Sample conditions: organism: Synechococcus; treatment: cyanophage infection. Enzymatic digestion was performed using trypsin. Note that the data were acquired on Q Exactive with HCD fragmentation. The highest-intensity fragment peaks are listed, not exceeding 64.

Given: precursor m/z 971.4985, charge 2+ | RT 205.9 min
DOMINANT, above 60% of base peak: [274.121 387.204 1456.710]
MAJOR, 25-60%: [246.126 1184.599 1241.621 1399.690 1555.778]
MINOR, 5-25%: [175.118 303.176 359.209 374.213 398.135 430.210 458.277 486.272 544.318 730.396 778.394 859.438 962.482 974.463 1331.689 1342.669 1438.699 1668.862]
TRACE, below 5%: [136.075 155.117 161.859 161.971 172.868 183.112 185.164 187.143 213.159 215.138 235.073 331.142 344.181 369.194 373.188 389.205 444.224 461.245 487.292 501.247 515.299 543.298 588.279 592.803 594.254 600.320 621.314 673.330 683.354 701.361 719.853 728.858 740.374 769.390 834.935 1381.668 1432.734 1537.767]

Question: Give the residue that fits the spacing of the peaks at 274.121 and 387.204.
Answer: That is a gap of 113.083, so it matches leucine or isoleucine (L/I) (residue mass 113.084).

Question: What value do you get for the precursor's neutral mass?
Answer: (m/z − 1.00728) × 2 = 1940.982 Da.

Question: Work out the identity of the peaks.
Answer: 175.118 -> y(1) +R, 303.176 -> y(3) +GA, 374.213 -> y(4) +A, 487.292 -> y(5) +I, 544.318 -> y(6) +G, 730.396 -> y(7) +W, 859.438 -> y(8) +E, 974.463 -> y(9) +D, 1184.599 -> y(11) +PL, 592.803 -> y(11)^2, 1241.621 -> y(12) +G, 621.314 -> y(12)^2, 1342.669 -> y(13) +T, 1399.690 -> y(14) +G, 1456.710 -> y(15) +G, 728.858 -> y(15)^2, 1555.778 -> y(16) +V, 778.394 -> y(16)^2, 1668.862 -> y(17) +I, 834.935 -> y(17)^2, 274.121 -> b(2) +C(+57.02)L, 387.204 -> b(3) +I, 486.272 -> b(4) +V, 543.298 -> b(5) +G, 600.320 -> b(6) +G, 701.361 -> b(7) +T, 1381.668 -> y(14)-18, 1438.699 -> y(15)-18, 719.853 -> y(15)-18^2, 1537.767 -> y(16)-18, 769.390 -> y(16)-18^2, 369.194 -> b(3)-18, 683.354 -> b(7)-18, 740.374 -> b(8)-18, 246.126 -> a(2), 359.209 -> a(3), 458.277 -> a(4), 515.299 -> a(5), 962.482 -> precursor-18^2, 185.164 -> int(IV-28), 213.159 -> int(IV)

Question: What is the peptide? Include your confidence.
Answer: C(+57.02)LIVGGTGPLDEWGIAGAR
Probability: 0.99

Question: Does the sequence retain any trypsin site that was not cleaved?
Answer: There are none.